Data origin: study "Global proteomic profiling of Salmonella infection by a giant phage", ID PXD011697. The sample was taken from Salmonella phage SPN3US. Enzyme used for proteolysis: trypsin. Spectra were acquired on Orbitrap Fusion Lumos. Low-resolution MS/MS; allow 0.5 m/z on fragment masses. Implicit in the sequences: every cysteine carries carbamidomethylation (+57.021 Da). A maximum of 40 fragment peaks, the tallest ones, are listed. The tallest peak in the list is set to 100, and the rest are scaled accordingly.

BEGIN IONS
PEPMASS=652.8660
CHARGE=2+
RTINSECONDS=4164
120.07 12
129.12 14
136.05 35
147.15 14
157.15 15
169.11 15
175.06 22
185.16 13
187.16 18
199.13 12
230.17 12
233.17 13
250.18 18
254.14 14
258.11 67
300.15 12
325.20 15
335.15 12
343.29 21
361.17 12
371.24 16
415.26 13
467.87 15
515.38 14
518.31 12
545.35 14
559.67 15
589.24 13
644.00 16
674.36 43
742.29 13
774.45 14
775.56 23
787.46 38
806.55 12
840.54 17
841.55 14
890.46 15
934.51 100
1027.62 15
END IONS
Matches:
1. ADAIFIEELRK: very high
Chemical formula: C59H97N15O18; Theoretical neutral mass: 1303.7136 Da; Precursor error: +2.9 ppm; Cleavages seen: 7 of 10; Observed mass: 1303.717 Da
Peak annotations:
* 147.15 = y1
* 545.35 = y4
* 674.36 = y5
* 787.46 = y6
* 934.51 = y7
* 467.87 = y7++
* 187.16 = b2
* 258.11 = b3
* 371.24 = b4
* 518.31 = b5
* 129.12 = y1-H2O
* 169.11 = b2-H2O
* 742.29 = b7-H2O
* 230.17 = a3
* 343.29 = a4
* 644.00 = precursor-H2O++
* 120.07 = imm(F)